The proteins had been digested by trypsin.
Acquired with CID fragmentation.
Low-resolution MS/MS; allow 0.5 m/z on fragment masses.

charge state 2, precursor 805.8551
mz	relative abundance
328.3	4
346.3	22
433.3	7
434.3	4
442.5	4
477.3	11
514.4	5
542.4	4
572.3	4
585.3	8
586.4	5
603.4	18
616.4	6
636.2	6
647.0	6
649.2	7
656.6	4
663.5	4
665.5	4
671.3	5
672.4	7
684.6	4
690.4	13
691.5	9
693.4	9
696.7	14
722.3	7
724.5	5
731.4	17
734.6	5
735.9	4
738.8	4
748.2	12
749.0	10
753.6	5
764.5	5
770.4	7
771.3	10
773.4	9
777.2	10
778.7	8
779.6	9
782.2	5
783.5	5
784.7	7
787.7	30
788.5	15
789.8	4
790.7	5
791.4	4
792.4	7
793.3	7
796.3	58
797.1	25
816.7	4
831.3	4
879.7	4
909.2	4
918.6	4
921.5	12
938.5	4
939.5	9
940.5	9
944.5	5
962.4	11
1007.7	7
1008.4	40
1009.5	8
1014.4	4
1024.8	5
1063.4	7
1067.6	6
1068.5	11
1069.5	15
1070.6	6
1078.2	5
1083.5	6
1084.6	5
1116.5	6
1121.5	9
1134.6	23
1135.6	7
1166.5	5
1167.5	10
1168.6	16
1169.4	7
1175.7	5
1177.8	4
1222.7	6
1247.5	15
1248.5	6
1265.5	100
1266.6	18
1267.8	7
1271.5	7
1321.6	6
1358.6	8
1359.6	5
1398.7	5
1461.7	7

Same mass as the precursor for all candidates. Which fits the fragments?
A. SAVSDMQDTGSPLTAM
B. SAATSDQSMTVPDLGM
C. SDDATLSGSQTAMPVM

C fits best.

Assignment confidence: 99%
Ions assigned: [(328.3, "y3-H2O"), (346.3, "y3"), (477.3, "y4"), (585.3, "b6-H2O"), (603.4, "b6"), (672.4, "b7-H2O"), (690.4, "b7"), (777.2, "y7"), (921.5, "y9"), (944.5, "b10-H2O"), (962.4, "b10"), (1008.4, "y10"), (1009.5, "y10 13C"), (1063.4, "b11"), (1116.5, "b12-H2O"), (1121.5, "y11"), (1134.6, "b12"), (1135.6, "b12 13C"), (1222.7, "y12"), (1247.5, "b13-H2O"), (1265.5, "b13"), (1266.6, "b13 13C"), (1461.7, "b15")]